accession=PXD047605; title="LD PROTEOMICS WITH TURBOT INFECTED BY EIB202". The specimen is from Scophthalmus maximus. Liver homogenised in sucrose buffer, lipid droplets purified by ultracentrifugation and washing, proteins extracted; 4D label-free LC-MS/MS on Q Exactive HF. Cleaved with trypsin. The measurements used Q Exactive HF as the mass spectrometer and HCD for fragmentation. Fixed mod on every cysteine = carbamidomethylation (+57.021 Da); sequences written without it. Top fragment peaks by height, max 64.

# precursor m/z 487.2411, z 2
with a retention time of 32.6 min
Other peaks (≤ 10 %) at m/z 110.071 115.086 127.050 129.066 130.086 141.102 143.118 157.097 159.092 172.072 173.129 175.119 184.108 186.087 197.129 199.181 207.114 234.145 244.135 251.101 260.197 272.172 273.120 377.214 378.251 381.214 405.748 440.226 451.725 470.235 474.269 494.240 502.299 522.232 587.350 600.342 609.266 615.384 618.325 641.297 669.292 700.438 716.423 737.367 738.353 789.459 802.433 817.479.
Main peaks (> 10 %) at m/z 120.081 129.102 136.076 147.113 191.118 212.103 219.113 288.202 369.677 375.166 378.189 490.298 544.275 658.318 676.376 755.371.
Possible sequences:
1) AFPNYFSK | 99%
Modifications: none; Chemical formula: C48H64N10O12; Calculated mass: 972.4705 Da; Matched intensity: 75%; Backbone bonds with an ion: 7 of 7; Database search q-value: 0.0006; Taxon: Scophthalmus maximus; Neutral mass: 972.468 Da; Order not shown by the fragments: none
Marked peaks: imm(F) at 120.081, y1-H2O at 129.102, y1-NH3 at 130.086, imm(Y) at 136.076, y1 at 147.113, int(PN-CO) at 184.108, a2 at 191.118, int(PN) at 212.103, b2 at 219.113, y2 at 234.145, y6-NH3^2+ at 369.677, int(PNY) at 375.166, y6^2+ at 378.189, y3 at 381.214, y7^2+ at 451.725, int(FPNY) at 522.232, y4 at 544.275, int(PNYFS) at 609.266, y5-NH3 at 641.297, y5 at 658.318, y6-H2O at 737.367, y6-NH3 at 738.353, y6 at 755.371